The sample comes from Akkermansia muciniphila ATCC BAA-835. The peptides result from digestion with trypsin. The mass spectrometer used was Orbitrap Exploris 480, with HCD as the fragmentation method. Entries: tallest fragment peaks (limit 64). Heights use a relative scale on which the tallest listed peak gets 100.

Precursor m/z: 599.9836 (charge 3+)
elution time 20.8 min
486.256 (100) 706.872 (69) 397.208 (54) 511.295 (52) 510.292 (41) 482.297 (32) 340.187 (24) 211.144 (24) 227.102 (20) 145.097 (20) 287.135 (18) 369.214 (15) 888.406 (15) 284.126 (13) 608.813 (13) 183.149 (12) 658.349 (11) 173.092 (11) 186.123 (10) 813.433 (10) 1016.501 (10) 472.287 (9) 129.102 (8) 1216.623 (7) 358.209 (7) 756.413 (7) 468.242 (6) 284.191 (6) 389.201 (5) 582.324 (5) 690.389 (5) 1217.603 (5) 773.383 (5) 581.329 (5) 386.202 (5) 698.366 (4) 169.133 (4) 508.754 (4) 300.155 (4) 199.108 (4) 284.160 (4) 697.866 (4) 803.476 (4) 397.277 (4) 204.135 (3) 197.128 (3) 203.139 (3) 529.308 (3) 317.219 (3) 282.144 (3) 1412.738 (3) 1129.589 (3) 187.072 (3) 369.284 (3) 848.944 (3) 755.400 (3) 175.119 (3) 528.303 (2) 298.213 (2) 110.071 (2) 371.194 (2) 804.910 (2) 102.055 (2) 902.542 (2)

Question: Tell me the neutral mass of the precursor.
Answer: M = (m/z − 1.00728) × 3 = 1796.929 Da.

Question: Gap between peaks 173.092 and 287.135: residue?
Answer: The spacing of 114.043 matches asparagine (N), whose residue mass is 114.043.

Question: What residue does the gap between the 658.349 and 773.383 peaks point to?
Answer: The distance between the peaks is 115.034, which fits the residue mass of aspartate (D), 115.027.

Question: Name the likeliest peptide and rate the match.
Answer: TANVPVSLKDDGEPISR - 0.98

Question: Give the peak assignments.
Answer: 706.872 [y13^2] | 397.208 [GEPI internal] | 340.187 [EPI internal] | 145.097 [a2] | 287.135 [b3] | 888.406 [y8] | 284.126 [GEP internal] | 608.813 [y11^2] | 658.349 [y6] | 173.092 [b2] | 813.433 [y15^2] | 1016.501 [y9] | 472.287 [y4] | 1216.623 [y11] | 358.209 [y3-NH3] | 756.413 [y14^2] | 582.324 [b6] | 773.383 [y7] | 386.202 [b4] | 698.366 [y13-NH3^2] | 508.754 [y9^2] | 284.160 [PVS internal] | 697.866 [y13-H2O^2] | 1412.738 [y13] | 1129.589 [y10] | 848.944 [y16^2] | 175.119 [y1] | 804.910 [y15-NH3^2] | 102.055 [immonium E]

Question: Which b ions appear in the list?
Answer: b2, b3, b4 and b6.

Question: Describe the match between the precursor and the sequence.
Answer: The error is +1.2 ppm relative to the theoretical m/z of 599.9829.

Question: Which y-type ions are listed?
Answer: y1, y4, y6, y7, y8, y9, y10, y11, y13, y14, y15 and y16.